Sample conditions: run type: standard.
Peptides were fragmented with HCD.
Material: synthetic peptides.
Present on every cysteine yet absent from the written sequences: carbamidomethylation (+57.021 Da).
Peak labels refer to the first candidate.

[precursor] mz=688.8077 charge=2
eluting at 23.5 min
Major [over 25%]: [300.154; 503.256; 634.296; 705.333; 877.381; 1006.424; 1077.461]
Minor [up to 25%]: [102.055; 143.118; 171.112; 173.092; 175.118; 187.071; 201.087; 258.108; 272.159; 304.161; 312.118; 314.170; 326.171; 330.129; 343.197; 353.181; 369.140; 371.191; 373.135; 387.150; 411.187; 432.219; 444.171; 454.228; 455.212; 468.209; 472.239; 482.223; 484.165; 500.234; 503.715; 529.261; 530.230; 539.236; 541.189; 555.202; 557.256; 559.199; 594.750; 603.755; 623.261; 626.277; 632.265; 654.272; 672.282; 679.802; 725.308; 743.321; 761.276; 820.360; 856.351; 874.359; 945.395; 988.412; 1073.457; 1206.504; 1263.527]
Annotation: 102.055 imm. E, 143.118 a2+, 171.112 b2+, 173.092 int(EA-CO), 175.118 y1+, 187.071 int(GE), 201.087 int(EA), 258.108 int(QE), 272.159 a3+, 300.154 b3+, 304.161 y2+, 312.118 int(EAE-H2O), 330.129 int(EAE), 343.197 a4+, 353.181 b4-H2O+, 371.191 b4+, 373.135 int(AEGD), 387.150 int(GEAE), 432.219 y3+, 472.239 a5+, 482.223 b5-H2O+, 500.234 b5+, 503.256 y4+, 503.715 y9++, 529.261 a6+, 530.230 y10-H2O++, 539.236 y10++, 557.256 b6+, 594.750 y11-H2O++, 603.755 y11++, 623.261 y12-H2O++, 632.265 y12++, 634.296 y5+, 654.272 b7-H2O+, 672.282 b7+, 679.802 parent-H2O++, 705.333 y6+, 725.308 b8-H2O+, 743.321 b8+, 820.360 y7+, 856.351 b9-H2O+, 874.359 b9+, 877.381 y8+, 945.395 b10+, 988.412 y9-H2O+, 1006.424 y9+, 1073.457 b11+, 1077.461 y10+, 1206.504 y11+, 1263.527 y12+
Putative peptide: LGEAEGDAMAQER
P(correct): 99%
Alternative assignments: none
PTMs: none
Molecular formula: C54H89N17O23S
Monoisotopic mass: 1375.6038 Da
Mass error: -2.1 ppm
Bond coverage: 12 of 12
Order not fixed by the main ion series: none